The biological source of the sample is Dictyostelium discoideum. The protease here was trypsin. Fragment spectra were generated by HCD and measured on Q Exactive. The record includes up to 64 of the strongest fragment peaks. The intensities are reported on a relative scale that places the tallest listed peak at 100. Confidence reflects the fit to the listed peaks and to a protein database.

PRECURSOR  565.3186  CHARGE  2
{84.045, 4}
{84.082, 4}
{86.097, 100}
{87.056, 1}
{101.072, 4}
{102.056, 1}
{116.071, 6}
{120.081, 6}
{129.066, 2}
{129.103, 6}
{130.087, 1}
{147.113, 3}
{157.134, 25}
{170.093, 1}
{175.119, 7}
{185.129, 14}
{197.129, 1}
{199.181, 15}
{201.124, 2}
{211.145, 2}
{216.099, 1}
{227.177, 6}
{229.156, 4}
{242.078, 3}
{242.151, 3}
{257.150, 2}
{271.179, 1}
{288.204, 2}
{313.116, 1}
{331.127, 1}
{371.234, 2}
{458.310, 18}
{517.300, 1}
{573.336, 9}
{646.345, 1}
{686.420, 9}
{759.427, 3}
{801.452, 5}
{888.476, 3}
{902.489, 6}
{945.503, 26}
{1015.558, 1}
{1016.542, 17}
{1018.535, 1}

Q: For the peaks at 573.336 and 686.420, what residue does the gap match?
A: A residue mass of 113.084, that of leucine or isoleucine (L/I), matches the observed gap of 113.084.

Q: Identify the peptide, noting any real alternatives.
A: IAGSDIDGILR
ID confidence: very strong

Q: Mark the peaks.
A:
- Imm-L/I, 86.097
- internal-AG-CO, 101.072
- internal-AG, 129.066
- a2, 157.134
- y1, 175.119
- b2, 185.129
- internal-IL-CO, 199.181
- internal-AGS, 216.099
- internal-IL, 227.177
- b3, 242.151
- y2-NH3, 271.179
- y2, 288.204
- internal-AGSD, 331.127
- y4, 458.310
- y5, 573.336
- y6, 686.420
- y7, 801.452
- y8, 888.476
- y9, 945.503
- y10, 1016.542

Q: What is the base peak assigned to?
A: Peak m/z 86.097 -> Imm-L/I: the immonium ion of leucine or isoleucine.

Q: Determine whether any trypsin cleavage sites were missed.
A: Count: 0.

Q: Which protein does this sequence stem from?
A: Type-1 glutamine synthetase 2 (glnA2, P0C7B6), residues 88 to 98.